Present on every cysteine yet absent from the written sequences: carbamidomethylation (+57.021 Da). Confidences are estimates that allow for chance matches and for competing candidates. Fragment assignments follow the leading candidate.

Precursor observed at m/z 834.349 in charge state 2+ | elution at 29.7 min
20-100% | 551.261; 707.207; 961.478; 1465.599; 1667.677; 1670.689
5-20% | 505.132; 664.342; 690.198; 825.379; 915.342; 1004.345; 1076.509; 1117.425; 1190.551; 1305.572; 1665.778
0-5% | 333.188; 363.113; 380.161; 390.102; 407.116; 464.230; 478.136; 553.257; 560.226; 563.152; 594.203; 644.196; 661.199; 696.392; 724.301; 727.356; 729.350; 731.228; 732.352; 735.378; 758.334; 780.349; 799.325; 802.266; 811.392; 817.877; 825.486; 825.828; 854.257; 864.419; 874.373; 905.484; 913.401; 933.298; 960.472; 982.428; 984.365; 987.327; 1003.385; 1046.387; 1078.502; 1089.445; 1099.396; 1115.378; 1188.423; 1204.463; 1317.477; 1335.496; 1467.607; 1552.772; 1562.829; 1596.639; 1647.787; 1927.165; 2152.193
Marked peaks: [(333.188, "y2"), (464.230, "y3"), (551.261, "y4"), (664.342, "y5"), (735.378, "y6"), (864.419, "y7"), (961.478, "y8"), (1076.509, "y9"), (1190.551, "y10"), (1305.572, "y11"), (1465.599, "y12"), (1596.639, "y13"), (363.113, "b3"), (478.136, "b4"), (707.207, "b6"), (933.298, "b8"), (1004.345, "b9"), (1117.425, "b10"), (1204.463, "b11"), (1335.496, "b12"), (724.301, "y12-H2O++"), (987.327, "b9-NH3"), (1099.396, "b10-H2O"), (1317.477, "b12-H2O"), (825.828, "precursor-NH3++"), (1667.677, "precursor"), (390.102, "CDN internal"), (505.132, "CDND internal")]
Putative peptide: AMCDNDPEAISMWK, probability 99%
Modified residues: only the fixed ones | Molecular formula: C69H106N18O24S3 | Monoisotopic mass: 1666.6789 Da | Explained intensity: 73% | Protein: arginine--tRNA ligase (PDIGIT_LOCUS2517, A0A9W4XI94) | Organism: Periconia digitata | Precursor neutral mass: 1666.683 Da

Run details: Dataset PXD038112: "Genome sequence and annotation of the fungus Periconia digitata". Material from Periconia digitata was analysed. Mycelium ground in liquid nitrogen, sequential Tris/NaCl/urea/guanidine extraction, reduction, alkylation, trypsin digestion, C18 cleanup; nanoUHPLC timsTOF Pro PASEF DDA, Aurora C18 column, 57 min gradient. Experimental condition: strain: Y3 (CNCM I-4278); material: mycelium. Proteolysis: trypsin. Mass spectrometer: timsTOF Pro.